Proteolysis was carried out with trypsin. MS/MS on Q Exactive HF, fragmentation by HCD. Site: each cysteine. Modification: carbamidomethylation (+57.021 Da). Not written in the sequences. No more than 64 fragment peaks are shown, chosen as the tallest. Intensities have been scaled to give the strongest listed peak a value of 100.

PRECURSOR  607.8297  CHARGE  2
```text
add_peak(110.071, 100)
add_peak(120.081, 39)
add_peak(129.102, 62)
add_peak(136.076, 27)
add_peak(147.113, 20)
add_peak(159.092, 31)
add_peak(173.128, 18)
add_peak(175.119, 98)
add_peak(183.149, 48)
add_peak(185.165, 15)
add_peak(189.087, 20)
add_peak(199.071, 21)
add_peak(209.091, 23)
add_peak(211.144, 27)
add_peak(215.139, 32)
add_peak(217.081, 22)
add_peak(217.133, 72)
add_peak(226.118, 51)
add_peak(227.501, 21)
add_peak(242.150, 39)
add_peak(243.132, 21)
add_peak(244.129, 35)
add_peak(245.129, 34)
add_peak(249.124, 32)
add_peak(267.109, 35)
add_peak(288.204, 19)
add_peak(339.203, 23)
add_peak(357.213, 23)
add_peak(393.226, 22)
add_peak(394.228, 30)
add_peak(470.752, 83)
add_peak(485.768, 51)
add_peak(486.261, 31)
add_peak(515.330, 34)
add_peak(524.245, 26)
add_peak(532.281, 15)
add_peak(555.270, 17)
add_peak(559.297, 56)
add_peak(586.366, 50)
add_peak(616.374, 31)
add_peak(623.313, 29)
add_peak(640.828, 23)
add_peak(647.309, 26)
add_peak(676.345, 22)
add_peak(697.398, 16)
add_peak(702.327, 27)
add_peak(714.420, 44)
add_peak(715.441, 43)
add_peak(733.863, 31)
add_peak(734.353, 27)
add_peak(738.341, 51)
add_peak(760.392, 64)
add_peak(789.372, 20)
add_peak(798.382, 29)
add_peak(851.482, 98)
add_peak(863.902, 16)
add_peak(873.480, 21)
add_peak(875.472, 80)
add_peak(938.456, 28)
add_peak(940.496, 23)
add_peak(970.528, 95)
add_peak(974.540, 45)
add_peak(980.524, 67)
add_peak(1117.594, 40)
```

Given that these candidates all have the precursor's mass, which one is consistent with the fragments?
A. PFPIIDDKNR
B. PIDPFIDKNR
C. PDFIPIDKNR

Answer: A (PFPIIDDKNR). Matched fragment ions of the b and y series: 10 for A, 5 for B and 4 for C.

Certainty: almost certain
Fragment annotation: y(1) 175.119, y(4) 532.281, y(5) 647.309, y(6) 760.392, y(7) 873.480, y(8) 970.528, y(8)²⁺ 485.768, y(9) 1117.594, y(9)²⁺ 559.297, b(2) 245.129, a(2) 217.133, imm F 120.081